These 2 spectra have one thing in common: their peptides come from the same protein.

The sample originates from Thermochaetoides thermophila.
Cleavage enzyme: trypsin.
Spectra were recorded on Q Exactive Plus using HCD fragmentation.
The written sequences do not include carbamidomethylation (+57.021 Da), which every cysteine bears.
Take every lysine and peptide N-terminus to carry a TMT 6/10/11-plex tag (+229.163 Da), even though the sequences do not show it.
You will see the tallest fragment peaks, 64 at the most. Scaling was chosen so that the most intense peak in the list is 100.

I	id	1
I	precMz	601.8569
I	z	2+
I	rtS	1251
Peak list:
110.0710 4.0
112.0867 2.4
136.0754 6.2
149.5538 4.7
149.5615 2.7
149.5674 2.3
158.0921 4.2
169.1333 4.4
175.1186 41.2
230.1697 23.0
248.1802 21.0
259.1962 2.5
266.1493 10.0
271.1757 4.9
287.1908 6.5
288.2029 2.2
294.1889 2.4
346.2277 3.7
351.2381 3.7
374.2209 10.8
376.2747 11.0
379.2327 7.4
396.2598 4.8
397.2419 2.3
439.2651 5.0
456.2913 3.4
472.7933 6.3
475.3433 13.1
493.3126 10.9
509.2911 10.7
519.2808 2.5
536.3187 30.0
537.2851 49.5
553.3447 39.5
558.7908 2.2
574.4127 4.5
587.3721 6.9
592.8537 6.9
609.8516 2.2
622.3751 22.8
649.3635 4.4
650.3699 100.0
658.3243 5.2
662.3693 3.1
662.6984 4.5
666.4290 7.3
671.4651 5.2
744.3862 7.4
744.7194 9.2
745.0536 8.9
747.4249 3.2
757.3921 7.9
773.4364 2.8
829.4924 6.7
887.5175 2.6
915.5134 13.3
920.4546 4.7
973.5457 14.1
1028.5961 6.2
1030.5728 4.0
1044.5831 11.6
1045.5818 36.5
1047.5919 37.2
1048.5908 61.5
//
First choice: GSYIPPALR
Confidence: 0.99
What each peak is: {"175.12": "y1", "288.20": "y2", "456.29": "y4", "553.34": "y5", "666.43": "y6", "829.49": "y7", "287.19": "b1", "374.22": "b2", "537.29": "b3", "650.37": "b4", "747.42": "b5", "915.51": "b7", "1028.60": "b8", "158.09": "y1-NH3", "271.18": "y2-NH3", "439.27": "y4-NH3", "536.32": "y5-NH3", "519.28": "b3-H2O", "259.20": "a1", "346.23": "a2", "509.29": "a3", "622.38": "a4", "887.52": "a7", "592.85": "precursor-H2O(2+)", "266.15": "internal PPA", "379.23": "internal IPPA", "112.09": "immonium R-NH3", "136.08": "immonium Y", "230.17": "intact tag"}

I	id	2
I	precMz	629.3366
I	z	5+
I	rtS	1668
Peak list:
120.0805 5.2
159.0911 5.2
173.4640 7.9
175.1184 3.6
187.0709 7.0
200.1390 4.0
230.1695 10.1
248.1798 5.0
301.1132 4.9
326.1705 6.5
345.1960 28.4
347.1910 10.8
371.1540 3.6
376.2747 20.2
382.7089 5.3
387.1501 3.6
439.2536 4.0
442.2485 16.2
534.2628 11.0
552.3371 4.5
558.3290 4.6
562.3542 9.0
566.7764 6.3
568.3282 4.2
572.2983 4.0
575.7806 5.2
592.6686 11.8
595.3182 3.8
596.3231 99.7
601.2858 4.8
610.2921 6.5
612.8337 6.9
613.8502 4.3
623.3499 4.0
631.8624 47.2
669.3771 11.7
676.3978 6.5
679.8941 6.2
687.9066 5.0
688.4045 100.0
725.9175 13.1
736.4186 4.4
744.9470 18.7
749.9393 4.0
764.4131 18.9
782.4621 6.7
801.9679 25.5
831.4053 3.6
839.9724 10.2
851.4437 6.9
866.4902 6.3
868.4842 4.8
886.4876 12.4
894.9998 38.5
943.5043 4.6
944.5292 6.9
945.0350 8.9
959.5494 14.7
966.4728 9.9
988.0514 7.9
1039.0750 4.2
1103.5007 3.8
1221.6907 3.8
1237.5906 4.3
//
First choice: DPPGPASDTTSVGENIIFRPSVNWK
Confidence: 0.99
What each peak is: {"376.27": "y1", "562.35": "y2", "676.40": "y3", "959.55": "y6", "558.33": "y7(2+)", "631.86": "y8(2+)", "688.40": "y9(2+)", "744.95": "y10(2+)", "801.97": "y11(2+)", "866.49": "y12(2+)", "895.00": "y13(2+)", "944.53": "y14(2+)", "988.05": "y15(2+)", "345.20": "b1", "442.25": "b2", "596.32": "b4", "764.41": "b6", "851.44": "b7", "966.47": "b8", "623.35": "y8-NH3(2+)", "679.89": "y9-NH3(2+)", "886.49": "y13-NH3(2+)", "1237.59": "b11-H2O", "568.33": "a4", "736.42": "a6", "187.07": "internal GE", "301.11": "internal GEN", "371.15": "internal PASD", "120.08": "immonium F", "159.09": "immonium W", "230.17": "intact tag", "945.04": "y14(2+) iso1"}

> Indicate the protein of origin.
Eukaryotic translation initiation factor 3 subunit G (TIF35, G0S5V8, Chaetomium thermophilum).

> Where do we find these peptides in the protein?
DPPGPASDTTSVGENIIFRPSVNWK (83-107), GSYIPPALR (180-188).

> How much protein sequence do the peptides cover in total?
34 out of 289 residues (12%).